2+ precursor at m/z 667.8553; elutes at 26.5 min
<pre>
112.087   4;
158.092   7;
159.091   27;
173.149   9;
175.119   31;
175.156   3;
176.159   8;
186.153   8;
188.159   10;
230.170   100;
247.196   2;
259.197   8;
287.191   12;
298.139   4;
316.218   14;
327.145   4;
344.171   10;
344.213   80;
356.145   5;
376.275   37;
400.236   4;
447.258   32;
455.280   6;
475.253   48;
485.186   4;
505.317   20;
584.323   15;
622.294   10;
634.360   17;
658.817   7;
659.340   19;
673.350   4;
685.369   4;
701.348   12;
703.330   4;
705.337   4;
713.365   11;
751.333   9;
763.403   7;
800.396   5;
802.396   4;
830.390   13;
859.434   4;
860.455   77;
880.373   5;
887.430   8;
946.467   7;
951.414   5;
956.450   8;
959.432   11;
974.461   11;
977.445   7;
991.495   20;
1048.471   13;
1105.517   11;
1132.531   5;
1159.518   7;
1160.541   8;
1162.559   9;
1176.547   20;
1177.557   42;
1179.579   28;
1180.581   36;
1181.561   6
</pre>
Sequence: (+229.16)-NMPEEEK(+229.16)
Probability: 0.99
Modifications: a TMT 6/10/11-plex tag on the N-terminus and a TMT 6/10/11-plex tag on K7; Formula: C51[13C]8H97N11[15N]2O19S; Monoisotopic mass: 1333.6953 Da; Intensity explained: 54%; Protein: Tetratricopeptide repeat domain 1 (Ttc1, A0ABK0LFF9); Position in protein: 103-109; Protein's organism: Rattus norvegicus
Fragment assignments:
230.170 → cleaved tag
316.218 → a1+
344.213 → b1+
356.145 → int. PEE
376.275 → y1+
447.258 → a2+
475.253 → b2+
485.186 → int. PEEE
505.317 → y2+
634.360 → y3+
659.340 → precursor-NH3++
673.350 → a4+
701.348 → b4+
763.403 → y4+
802.396 → a5+
830.390 → b5+
860.455 → y5+
959.432 → b6+
974.461 → y6-NH3+
991.495 → y6+
Further peaks fit a co-eluting peptide: (+229.16)-GPAEESSSWR, 2+, precursor 667.83. Ions: y1+ 175.119, b3+ 455.280, b4+ 584.323, y5+ 622.294, b5+ 713.365, y6+ 751.333, b6+ 800.396, y7+ 880.373, b7+ 887.430, y8+ 951.414, y9+ 1048.471, b9+ 1160.541

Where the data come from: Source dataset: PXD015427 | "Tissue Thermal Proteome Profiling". Organism: Rattus norvegicus. Heated tissue or blood lysates processed with modified SP3, trypsin digestion, TMT10 labelling; shotgun LC-MS/MS on Q Exactive and Orbitrap Fusion Lumos. The peptides result from digestion with trypsin. Precursor fragmentation: HCD.